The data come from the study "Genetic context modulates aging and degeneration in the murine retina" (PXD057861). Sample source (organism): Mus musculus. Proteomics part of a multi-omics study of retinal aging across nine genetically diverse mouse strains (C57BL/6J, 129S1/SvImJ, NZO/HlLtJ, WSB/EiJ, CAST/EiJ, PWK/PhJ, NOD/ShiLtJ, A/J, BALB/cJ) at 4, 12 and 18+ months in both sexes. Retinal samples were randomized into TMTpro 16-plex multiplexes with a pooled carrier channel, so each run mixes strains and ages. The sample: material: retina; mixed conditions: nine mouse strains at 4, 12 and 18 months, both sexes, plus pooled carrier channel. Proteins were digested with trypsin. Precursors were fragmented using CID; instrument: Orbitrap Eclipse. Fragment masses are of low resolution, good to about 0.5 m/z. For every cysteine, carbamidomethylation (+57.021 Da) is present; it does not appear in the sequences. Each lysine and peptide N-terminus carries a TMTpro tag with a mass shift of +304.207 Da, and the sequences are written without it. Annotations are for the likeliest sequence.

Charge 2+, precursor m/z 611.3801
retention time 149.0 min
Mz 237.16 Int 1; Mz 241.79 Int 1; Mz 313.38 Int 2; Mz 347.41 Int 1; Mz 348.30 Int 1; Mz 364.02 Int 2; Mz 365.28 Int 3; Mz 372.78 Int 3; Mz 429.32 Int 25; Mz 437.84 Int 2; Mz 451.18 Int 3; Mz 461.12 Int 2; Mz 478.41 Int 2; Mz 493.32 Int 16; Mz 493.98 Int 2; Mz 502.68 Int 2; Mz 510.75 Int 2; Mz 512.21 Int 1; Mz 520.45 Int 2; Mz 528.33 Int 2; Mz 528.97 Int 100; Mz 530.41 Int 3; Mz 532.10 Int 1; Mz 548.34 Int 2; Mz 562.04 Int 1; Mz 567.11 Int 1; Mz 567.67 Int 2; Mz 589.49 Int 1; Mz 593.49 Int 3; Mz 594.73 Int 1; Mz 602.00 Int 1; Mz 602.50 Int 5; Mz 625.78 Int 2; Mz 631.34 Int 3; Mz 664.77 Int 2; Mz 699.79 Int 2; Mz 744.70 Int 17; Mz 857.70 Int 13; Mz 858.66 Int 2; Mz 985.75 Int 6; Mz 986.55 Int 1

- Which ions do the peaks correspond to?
  m/z 365.28: y3
m/z 478.41: y4
m/z 744.70: b4
m/z 857.70: b5
m/z 985.75: b6
m/z 602.50: precursor-H2O 2+
m/z 858.66: b5 iso1
m/z 986.55: b6 iso1

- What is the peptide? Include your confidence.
  INVLLQAF
Assignment confidence: firm

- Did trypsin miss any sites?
  Missed cleavages: none.

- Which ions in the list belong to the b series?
  b4, b5 and b6.